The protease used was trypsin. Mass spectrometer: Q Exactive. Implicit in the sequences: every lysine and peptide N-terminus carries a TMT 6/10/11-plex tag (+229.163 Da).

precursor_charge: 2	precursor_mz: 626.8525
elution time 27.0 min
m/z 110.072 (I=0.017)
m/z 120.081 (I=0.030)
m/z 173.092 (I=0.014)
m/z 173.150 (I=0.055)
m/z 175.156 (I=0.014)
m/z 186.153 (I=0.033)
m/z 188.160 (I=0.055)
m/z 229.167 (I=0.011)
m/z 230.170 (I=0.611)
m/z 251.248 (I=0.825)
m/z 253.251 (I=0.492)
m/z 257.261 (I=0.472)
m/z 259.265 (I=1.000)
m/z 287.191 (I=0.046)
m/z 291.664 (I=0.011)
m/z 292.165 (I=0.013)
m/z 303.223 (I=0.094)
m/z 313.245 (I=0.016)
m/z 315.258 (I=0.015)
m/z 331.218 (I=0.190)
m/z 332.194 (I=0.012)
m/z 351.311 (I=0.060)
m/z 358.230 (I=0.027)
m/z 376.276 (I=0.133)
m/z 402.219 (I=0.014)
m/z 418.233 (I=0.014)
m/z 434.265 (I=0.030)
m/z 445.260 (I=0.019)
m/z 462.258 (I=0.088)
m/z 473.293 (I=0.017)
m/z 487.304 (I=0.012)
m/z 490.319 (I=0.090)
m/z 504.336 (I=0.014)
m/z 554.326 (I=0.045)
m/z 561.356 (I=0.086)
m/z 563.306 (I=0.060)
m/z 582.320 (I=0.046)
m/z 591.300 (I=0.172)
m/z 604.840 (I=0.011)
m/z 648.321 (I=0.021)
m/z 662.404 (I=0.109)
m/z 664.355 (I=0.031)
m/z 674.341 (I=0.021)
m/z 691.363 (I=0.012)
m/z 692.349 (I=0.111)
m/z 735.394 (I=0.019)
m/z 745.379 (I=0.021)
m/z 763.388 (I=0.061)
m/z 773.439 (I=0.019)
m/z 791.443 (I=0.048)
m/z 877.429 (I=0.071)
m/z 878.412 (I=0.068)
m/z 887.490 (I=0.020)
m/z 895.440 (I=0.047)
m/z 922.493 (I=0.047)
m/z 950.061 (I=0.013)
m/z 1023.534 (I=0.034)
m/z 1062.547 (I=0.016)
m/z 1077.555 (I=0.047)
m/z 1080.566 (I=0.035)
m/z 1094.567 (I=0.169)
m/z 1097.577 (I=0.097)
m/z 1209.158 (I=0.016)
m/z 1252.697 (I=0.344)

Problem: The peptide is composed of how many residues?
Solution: Residue count: 7.

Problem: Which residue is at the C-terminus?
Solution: K, that is, lysine.

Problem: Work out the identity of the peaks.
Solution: 376.276 y1 +K, 490.319 y2 +N, 561.356 y3 +A, 662.404 y4 +T, 791.443 y5 +E, 922.493 y6 +M, 331.218 b1 +T, 462.258 b2 +M, 591.300 b3 +E, 692.349 b4 +T, 763.388 b5 +A, 877.429 b6 +N, 473.293 y2-NH3, 773.439 y5-H2O, 674.341 b4-H2O, 745.379 b5-H2O, 303.223 a1, 434.265 a2, 563.306 a3, 664.355 a4, 735.394 a5, 1252.697 prec, 230.170 tag ion

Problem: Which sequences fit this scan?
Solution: TMETANK - 0.99

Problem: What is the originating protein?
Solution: Uncharacterized protein (KIW84_040763, A0A9D5AKI1, Pisum sativum), residues 46 to 52 (other genes whose proteins hold it: 1).

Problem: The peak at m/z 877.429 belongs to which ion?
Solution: At m/z 877.429: b6, corresponding to the first 6 residues (TMETAN), charge 1+.

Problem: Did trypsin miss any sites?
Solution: No missed cleavages.